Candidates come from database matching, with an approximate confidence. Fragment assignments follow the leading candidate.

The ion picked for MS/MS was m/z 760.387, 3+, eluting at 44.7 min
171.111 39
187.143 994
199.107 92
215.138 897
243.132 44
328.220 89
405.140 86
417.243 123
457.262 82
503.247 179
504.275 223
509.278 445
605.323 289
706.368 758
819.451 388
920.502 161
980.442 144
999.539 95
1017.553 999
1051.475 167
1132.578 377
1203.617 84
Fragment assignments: int PT-CO at 171.111 | a2 at 187.143 | int PT at 199.107 | b2 at 215.138 | int LE at 243.132 | b3 at 328.220 | int M(+15.99)AAD at 405.140 | y4 at 417.243 | b4 at 457.262 | y5 at 504.275 | y10++ at 509.278 | y6 at 605.323 | y7 at 706.368 | y8 at 819.451 | y9 at 920.502 | y10-H2O at 999.539 | y10 at 1017.553 | y11 at 1132.578 | y12 at 1203.617
Ranked matches:
- TLLETTAQM(+15.99)AADPTLTTSAQAK | near certain
Explained intensity: 93%; Measured neutral mass: 2278.139 Da

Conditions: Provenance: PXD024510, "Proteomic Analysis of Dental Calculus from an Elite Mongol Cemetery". Experimental condition: organism: Homo sapiens; material: dental calculus (archaeological); extract: SP3 protein extraction, trypsin digest. enzyme=trypsin. Data acquired on Q Exactive.